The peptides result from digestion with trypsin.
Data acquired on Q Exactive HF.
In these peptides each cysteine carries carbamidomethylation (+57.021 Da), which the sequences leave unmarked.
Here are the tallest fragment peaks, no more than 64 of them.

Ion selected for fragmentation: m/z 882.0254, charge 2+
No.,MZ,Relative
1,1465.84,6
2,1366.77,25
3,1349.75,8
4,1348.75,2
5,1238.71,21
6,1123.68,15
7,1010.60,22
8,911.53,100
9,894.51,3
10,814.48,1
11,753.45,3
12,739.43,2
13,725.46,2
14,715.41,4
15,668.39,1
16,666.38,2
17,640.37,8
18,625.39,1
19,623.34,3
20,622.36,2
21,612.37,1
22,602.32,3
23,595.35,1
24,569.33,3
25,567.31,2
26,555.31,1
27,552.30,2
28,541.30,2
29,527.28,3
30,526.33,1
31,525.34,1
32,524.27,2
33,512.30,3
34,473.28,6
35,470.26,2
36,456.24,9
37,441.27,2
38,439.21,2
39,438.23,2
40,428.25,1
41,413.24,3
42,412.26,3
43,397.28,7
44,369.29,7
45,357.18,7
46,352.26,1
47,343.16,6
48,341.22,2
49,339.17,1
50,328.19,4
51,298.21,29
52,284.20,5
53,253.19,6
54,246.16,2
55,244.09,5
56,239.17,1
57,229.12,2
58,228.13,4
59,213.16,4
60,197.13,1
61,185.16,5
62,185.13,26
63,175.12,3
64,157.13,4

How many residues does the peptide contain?
16 amino acid residues.

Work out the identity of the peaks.
  175.12 y1 +R
  246.16 y2 +A
  473.28 y4 +QV
  602.32 y5 +E
  715.41 y6 +L
  814.48 y7 +V
  911.53 y8 +P
  1010.60 y9 +V
  1123.68 y10 +L
  1238.71 y11 +D
  1366.77 y12 +Q
  1465.84 y13 +V
  185.13 b2 +IA
  298.21 b3 +L
  397.28 b4 +V
  525.34 b5 +Q
  640.37 b6 +D
  753.45 b7 +L
  894.51 y8-NH3
  1348.75 y12-H2O
  1349.75 y12-NH3
  622.36 b6-H2O
  623.34 b6-NH3
  157.13 a2
  369.29 a4
  612.37 a6
  725.46 a7
  185.16 internal LV-CO
  197.13 internal VP
  213.16 internal LV
  228.13 internal VQ
  229.12 internal DL
  244.09 internal QD
  284.20 internal ALV
  328.19 internal DLV
  341.22 internal LVQ
  343.16 internal VQD
  357.18 internal QDL
  412.26 internal ALVQ
  456.24 internal LVQD
  470.26 internal VLEQ
  567.31 internal PVLEQ
  666.38 internal PVLEQV

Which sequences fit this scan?
IALVQDLVPVLEQVAR
Conf.: confident
Other contenders: none